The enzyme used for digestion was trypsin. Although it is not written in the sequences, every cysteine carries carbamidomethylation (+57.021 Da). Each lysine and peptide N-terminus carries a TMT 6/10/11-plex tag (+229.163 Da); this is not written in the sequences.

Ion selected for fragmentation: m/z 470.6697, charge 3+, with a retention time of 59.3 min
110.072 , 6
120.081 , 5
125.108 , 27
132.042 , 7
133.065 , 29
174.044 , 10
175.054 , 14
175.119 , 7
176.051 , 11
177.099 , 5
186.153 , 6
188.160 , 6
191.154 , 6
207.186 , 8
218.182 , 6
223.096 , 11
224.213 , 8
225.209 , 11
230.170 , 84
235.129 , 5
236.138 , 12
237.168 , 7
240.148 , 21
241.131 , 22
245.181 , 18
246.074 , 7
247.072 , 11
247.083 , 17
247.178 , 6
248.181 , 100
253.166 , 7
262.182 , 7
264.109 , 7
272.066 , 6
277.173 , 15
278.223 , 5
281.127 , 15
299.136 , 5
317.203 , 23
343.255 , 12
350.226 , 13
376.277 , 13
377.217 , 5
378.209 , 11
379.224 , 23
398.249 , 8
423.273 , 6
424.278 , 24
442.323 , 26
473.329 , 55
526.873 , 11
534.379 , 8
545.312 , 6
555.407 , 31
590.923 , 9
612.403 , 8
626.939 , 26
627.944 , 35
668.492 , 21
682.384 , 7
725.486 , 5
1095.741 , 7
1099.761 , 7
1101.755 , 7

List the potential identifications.
- LVLILRPK, probability 0.99

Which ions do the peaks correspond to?
230.170 [intact tag] | 237.168 [y2^2+] | 343.255 [b1] | 376.277 [y1] | 442.323 [b2] | 473.329 [y2] | 534.379 [y7^2+] | 555.407 [b3] | 612.403 [y3-NH3] | 668.492 [b4] | 725.486 [y4-NH3]

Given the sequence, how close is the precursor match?
The theoretical m/z is 470.6706, which gives an error of -1.9 ppm.

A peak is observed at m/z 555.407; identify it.
It is b3 at m/z 555.407: the first 3 residues (LVL), charge 1+.